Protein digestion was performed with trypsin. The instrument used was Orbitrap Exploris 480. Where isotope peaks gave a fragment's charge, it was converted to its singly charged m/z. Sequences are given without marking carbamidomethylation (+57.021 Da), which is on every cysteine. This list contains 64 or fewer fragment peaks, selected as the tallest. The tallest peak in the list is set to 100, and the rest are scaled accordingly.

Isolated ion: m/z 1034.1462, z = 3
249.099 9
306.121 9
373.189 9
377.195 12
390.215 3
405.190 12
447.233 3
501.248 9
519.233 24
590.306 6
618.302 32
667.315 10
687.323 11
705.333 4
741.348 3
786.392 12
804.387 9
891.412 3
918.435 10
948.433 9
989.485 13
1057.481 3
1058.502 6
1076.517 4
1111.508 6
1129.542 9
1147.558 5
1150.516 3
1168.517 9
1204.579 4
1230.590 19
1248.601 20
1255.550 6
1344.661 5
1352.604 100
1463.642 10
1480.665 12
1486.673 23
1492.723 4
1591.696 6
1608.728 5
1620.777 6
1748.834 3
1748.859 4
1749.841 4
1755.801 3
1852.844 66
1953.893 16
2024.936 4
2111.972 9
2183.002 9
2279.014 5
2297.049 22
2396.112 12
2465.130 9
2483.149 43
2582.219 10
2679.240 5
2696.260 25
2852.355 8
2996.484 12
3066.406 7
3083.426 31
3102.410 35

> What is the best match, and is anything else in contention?
[Gln->pyro-Glu]-QHGVNVSVNASATPFQQPSGYGSHGYNTGR [near certain]

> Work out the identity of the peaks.
447.233 y4
667.315 y6
891.412 y8
948.433 y9
1168.517 y11
1255.550 y12
1352.604 y13
1480.665 y14
1608.728 y15
1755.801 y16
1852.844 y17
1953.893 y18
2024.936 y19
2111.972 y20
2183.002 y21
2396.112 y23
2483.149 y24
2582.219 y25
2696.260 y26
2852.355 y28
249.099 b2
306.121 b3
405.190 b4
519.233 b5
618.302 b6
705.333 b7
989.485 b10
1076.517 b11
1147.558 b12
1248.601 b13
1492.723 b15
1620.777 b16
1748.834 b17
2297.049 b23
1150.516 y11-H2O
1591.696 y15-NH3
2465.130 y24-H2O
2679.240 y26-NH3
687.323 b7-H2O
786.392 b8-H2O
1058.502 b11-H2O
1129.542 b12-H2O
1230.590 b13-H2O
377.195 a4
590.306 a6
373.189 int. PFQ
501.248 int. PFQQ
1749.841 b17 isotope

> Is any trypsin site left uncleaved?
Missed cleavages: none.

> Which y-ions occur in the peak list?
y4, y6, y8, y9, y11, y12, y13, y14, y15, y16, y17, y18, y19, y20, y21, y23, y24, y25, y26 and y28.

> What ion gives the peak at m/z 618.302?
m/z 618.302 represents b6, namely the first 6 residues (QHGVNV), charge 1+.